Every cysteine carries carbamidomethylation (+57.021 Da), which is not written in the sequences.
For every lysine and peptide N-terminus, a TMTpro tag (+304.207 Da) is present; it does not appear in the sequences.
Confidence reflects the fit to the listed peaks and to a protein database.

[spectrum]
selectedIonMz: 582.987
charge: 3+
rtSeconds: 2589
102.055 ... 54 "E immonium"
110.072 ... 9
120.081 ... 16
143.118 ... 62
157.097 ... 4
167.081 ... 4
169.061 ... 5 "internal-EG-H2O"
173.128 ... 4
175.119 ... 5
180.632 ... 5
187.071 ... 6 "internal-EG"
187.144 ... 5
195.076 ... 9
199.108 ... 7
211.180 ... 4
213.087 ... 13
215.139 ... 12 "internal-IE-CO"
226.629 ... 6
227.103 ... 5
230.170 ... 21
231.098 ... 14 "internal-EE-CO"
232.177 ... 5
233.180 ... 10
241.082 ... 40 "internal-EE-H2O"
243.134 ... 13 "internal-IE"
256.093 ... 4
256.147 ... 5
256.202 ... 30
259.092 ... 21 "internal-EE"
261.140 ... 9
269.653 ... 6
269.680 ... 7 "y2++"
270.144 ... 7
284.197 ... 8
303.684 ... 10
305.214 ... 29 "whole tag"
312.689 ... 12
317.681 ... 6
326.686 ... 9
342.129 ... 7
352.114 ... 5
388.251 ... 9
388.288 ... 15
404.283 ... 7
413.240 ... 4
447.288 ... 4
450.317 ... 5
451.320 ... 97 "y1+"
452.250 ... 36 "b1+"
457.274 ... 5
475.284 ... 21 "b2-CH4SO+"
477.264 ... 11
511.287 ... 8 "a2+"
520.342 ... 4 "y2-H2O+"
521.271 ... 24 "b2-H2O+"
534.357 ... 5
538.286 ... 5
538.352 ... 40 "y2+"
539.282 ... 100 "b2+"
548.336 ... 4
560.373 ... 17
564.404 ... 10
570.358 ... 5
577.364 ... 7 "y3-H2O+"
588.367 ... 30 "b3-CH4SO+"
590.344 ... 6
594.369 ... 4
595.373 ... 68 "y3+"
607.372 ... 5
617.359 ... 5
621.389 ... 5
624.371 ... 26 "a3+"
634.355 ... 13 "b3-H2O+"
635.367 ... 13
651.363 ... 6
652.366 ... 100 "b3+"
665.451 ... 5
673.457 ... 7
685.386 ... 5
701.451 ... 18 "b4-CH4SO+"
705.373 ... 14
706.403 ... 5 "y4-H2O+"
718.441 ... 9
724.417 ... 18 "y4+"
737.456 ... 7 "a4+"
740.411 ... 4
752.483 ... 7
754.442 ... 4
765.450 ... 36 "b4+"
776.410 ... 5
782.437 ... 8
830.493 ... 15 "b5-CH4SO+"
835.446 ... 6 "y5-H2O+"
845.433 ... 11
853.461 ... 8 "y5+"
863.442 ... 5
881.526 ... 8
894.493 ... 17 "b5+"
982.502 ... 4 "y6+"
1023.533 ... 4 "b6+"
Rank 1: M[Oxidation]SLIEEEGSK (very strong, 99%)
Modified residues: oxidation on M1 | Theoretical neutral mass: 1745.9366 Da | Explained intensity: 62% | Cleavages seen: 9 of 9 | From protein: Glycogen phosphorylase, liver form (PYGL, P06737) | Position in protein: 429-438 | Organism: Homo sapiens | Residues the ladder does not order: none
Probable second peptide in the scan: VSGSFPEDSSK (3+, m/z 583.32): b3+ 548.336, b4+ 635.367, y4+ 740.411, b5+ 782.437

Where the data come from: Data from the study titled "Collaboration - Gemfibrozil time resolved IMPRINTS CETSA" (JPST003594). Sampled organism(s): Homo sapiens. Conditions of this sample: strain: PC3; fraction: 8. Digestion: trypsin. Run on Q Exactive, fragmented with HCD.